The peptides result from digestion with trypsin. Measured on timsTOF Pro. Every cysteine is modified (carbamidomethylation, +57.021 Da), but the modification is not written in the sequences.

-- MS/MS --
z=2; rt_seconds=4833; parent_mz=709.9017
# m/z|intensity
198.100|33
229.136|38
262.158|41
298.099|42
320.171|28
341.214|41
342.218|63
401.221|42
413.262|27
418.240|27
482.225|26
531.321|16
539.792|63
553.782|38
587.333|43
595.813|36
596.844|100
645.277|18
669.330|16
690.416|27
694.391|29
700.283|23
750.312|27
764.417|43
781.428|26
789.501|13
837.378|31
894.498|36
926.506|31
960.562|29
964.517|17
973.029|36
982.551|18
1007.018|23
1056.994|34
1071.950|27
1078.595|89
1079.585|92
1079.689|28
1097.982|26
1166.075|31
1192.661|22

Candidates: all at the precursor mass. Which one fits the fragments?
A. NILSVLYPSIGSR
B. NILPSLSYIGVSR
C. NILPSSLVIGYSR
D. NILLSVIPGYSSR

NILPSLSYIGVSR, listed as B. Matches among the b and y ions: 3 for A, 8 for B, 5 for C and 3 for D.

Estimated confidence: 0.99
Labelled peaks: {"y4": 418.240, "y5": 531.321, "y6": 694.391, "y7": 781.428, "y8": 894.498, "y10": 1078.595, "y10++": 539.792, "b3": 341.214, "y4-NH3": 401.221, "y9-NH3": 964.517, "y11-H2O++": 587.333}